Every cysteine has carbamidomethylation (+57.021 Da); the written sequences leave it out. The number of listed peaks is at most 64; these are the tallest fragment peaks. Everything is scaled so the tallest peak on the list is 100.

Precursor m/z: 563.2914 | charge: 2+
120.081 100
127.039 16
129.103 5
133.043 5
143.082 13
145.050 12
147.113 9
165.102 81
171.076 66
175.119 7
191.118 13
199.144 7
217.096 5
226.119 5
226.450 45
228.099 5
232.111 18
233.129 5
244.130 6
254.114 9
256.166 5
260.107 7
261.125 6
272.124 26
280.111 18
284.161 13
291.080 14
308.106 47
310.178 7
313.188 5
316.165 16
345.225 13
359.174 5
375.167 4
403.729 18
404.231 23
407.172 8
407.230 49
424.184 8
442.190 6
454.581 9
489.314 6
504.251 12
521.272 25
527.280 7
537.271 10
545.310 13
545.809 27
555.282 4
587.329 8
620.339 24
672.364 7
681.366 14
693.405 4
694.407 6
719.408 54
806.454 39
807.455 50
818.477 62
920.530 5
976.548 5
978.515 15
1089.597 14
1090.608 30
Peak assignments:
147.11  y1
310.18  y2
407.23  y3
521.27  y4
620.34  y5
719.41  y6
818.48  y7
978.52  y8
308.11  b2
407.17  b3
129.10  y1-H2O
504.25  y4-NH3
280.11  a2
313.19  internal VVN
359.17  internal CVV
375.17  internal NPY
120.08  immonium F
133.04  immonium C(cam)
Putative peptide: FCVVVNPYK
Match probability: 99%
Alternative assignments: -
Elemental formula: C53H80N12O13S
Monoisotopic mass: 1124.5689 Da
Mass error: -0.5 ppm
Matched intensity: 38%
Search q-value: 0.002
Protein match: Myosin-11 (MYH11, P35749)
Species: Homo sapiens
Observed mass: 1124.568 Da

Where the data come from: Sample from Homo sapiens. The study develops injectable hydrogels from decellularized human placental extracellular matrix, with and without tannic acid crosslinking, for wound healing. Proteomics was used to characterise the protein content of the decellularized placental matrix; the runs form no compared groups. The sample: material: decellularized placental extracellular matrix. Digestion was done with trypsin. Mass spectrometer used: Orbitrap Exploris 480.